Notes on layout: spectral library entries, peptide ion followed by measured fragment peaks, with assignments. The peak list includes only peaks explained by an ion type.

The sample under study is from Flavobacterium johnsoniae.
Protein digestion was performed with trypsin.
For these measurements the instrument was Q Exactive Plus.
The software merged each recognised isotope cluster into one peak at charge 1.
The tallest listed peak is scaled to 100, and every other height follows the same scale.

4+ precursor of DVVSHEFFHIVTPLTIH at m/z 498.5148
156.0768	68	y1
187.1076	100	a2
215.1031	14	b2
269.1613	11	y2
290.6751	7	y5 2+
294.1808	9	int TPL-H2O
312.1895	8	int TPL
370.2077	18	y3
483.2966	5	y4
549.7600	10	b9 2+
580.3453	25	y5
961.4377	10	b8
Probability: 99%

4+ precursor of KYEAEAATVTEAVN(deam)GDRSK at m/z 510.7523
147.1124	11	y1
302.1340	18	int TEA
339.1667	9	y6 2+
424.2144	12	y8 2+
492.2426	11	b4
506.2409	10	parent-H2O 4+
562.2909	18	y5
621.2872	19	b5
677.3240	100	y6
692.3265	23	b6
763.3550	14	b7
776.3903	16	y7
847.4215	31	y8
1060.4967	20	y10-NH3
1077.5157	53	y10
Probability: 99%